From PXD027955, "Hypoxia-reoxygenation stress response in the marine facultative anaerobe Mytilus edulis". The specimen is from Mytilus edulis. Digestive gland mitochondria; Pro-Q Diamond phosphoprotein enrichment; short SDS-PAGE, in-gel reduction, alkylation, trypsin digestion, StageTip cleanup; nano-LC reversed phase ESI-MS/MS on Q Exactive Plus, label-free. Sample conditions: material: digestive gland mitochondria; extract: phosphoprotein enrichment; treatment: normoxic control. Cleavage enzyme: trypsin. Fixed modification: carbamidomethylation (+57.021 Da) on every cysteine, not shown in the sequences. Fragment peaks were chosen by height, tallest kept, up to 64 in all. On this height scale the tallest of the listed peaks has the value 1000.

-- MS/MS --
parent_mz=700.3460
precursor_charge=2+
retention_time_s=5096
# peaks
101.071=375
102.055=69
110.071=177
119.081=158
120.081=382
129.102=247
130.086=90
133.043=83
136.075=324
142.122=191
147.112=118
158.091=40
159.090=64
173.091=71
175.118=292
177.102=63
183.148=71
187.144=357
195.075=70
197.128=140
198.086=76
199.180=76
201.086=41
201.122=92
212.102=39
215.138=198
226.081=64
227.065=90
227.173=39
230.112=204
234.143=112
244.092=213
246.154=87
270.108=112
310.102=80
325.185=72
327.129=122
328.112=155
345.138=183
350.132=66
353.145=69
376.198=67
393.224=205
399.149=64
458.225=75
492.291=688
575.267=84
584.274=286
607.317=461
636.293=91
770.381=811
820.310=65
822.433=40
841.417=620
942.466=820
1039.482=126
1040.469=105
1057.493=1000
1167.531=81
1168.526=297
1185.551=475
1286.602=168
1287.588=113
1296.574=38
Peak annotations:
m/z 175.118: y(1) +R
m/z 246.154: y(2) +A
m/z 393.224: y(3) +F
m/z 492.291: y(4) +V
m/z 607.317: y(5) +D
m/z 770.381: y(6) +Y
m/z 841.417: y(7) +A
m/z 942.466: y(8) +T
m/z 1057.493: y(9) +D
m/z 1185.551: y(10) +Q
m/z 1286.602: y(11) +T
m/z 215.138: b(2) +IT
m/z 458.225: b(4) +QD
m/z 158.091: y(1)-NH3
m/z 376.198: y(3)-NH3
m/z 1039.482: y(9)-H2O
m/z 1040.469: y(9)-NH3
m/z 1167.531: y(10)-H2O
m/z 1168.526: y(10)-NH3
m/z 584.274: y(10)-H2O++
m/z 197.128: b(2)-H2O
m/z 325.185: b(3)-H2O
m/z 187.144: a(2)
m/z 173.091: TA internal
m/z 212.102: TQ-H2O internal
m/z 230.112: TQ internal
m/z 244.092: QD internal
m/z 327.129: TQD-H2O internal
m/z 345.138: TQD internal
m/z 350.132: AYD internal
m/z 101.071: imm. Q
m/z 120.081: imm. F
m/z 136.075: imm. Y
Best candidate: ITQDTAYDVFAR (almost certain)
Error: -0.4 ppm; Explained intensity: 77%; Bond coverage: 11 of 11; Taxon: Mytilus edulis; Precursor neutral mass: 1398.677 Da; Stretches of unproven order: none